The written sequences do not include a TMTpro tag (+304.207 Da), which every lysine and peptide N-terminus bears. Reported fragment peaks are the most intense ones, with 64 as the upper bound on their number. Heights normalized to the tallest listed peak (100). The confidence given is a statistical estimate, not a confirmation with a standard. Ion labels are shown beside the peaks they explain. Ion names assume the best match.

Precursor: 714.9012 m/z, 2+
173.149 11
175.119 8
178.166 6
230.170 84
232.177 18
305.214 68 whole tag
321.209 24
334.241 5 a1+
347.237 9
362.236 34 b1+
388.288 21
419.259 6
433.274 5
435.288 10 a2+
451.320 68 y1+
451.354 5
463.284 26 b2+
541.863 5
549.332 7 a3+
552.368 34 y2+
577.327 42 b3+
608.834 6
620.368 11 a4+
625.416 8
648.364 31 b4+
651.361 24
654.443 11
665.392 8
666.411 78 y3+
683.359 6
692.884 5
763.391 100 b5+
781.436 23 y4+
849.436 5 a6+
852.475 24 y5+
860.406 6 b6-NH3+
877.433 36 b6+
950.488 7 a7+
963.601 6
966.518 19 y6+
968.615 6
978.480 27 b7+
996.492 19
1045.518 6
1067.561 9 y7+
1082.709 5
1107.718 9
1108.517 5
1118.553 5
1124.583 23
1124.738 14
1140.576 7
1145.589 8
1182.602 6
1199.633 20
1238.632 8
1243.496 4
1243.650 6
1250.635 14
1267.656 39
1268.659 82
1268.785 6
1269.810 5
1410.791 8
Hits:
1) GTNADNTK, 99%
Precursor error: +0.9 ppm
Protein match: Villin-1 (Vil1, Q62468)
Position in protein: 522-529
Measured neutral mass: 1427.788 Da
Order not fixed by the main ion series: none

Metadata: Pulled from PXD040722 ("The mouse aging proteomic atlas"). Species: Mus musculus. The protease used was trypsin. The measurements were made on Orbitrap Fusion Lumos.